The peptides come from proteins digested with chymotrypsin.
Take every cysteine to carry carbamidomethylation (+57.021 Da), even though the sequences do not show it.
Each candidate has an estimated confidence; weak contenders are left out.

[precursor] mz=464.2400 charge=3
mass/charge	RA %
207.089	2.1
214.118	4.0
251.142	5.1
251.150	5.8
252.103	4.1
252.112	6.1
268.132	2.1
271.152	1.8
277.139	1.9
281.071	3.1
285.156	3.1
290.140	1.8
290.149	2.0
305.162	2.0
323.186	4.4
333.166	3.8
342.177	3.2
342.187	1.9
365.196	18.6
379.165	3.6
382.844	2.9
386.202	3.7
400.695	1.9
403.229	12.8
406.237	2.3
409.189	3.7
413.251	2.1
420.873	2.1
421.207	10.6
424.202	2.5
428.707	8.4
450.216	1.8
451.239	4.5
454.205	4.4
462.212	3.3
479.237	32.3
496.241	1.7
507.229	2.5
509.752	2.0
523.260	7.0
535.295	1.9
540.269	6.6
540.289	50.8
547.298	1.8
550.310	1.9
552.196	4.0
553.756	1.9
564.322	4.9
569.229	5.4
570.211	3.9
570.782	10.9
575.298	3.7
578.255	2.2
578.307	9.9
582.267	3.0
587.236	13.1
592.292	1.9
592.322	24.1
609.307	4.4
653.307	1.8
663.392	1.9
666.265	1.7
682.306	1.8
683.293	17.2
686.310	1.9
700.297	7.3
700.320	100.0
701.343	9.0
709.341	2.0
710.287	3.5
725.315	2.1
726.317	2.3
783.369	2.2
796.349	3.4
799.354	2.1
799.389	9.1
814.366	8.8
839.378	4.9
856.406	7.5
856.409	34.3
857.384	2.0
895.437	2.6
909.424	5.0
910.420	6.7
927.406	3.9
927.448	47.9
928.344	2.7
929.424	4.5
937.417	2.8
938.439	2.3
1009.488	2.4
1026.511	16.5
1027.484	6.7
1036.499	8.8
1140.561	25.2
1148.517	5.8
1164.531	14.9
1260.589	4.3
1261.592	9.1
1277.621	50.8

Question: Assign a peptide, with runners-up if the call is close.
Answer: IHNVAGVCHRDL (99%)

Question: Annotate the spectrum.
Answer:
  214.118 int NV
  251.150 b2
  285.156 int NVA
  342.177 int NVAG
  365.196 b3
  386.202 y3-NH3
  403.229 y3
  428.707 y7++
  523.260 y4-NH3
  535.295 b5
  540.289 y4
  564.322 a6
  569.229 int CHRD
  570.782 y10++
  575.298 b6-NH3
  592.322 b6
  682.306 y5-H2O
  683.293 y5-NH3
  700.320 y5
  799.389 y6
  839.378 y7-NH3
  856.409 y7
  909.424 y8-H2O
  910.420 y8-NH3
  927.448 y8
  1009.488 y9-NH3
  1026.511 y9
  1140.561 y10
  1260.589 y11-NH3
  1277.621 y11

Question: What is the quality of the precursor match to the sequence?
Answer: By calculation the m/z is 464.2385, which means an error of +3.3 ppm.

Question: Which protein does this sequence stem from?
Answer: Shaggy-related protein kinase eta (ASK7, Q39011), residues 155 to 166 (other genes whose proteins hold it: 3).